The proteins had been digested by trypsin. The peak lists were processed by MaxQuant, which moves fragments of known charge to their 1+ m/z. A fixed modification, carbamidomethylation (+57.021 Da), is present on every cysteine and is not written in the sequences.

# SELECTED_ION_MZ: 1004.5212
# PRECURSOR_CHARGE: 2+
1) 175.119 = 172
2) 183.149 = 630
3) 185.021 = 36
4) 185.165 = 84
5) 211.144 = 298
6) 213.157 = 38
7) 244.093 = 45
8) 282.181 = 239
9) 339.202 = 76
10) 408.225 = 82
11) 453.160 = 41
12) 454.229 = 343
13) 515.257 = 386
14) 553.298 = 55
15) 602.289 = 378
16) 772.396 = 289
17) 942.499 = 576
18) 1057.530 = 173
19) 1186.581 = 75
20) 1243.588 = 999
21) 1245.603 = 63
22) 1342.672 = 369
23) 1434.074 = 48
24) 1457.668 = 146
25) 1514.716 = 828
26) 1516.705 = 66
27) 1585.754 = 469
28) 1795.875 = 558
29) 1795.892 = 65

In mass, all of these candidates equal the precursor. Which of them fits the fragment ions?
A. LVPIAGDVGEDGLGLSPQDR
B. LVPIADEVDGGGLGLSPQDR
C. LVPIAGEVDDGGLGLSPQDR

Candidate A, LVPIAGDVGEDGLGLSPQDR.

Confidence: 0.99
Identified fragments:
- 175.119: y1 +R
- 515.257: y4 +PQD
- 602.289: y5 +S
- 772.396: y7 +GL
- 942.499: y9 +GL
- 1057.530: y10 +D
- 1186.581: y11 +E
- 1243.588: y12 +G
- 1342.672: y13 +V
- 1457.668: y14 +D
- 1514.716: y15 +G
- 1585.754: y16 +A
- 1795.875: y18 +PI
- 213.157: b2 +LV
- 185.165: a2
- 183.149: int PI-28
- 211.144: int PI
- 244.093: int QD
- 282.181: int PIA
- 339.202: int PIAG
- 454.229: int PIAGD
- 553.298: int PIAGDV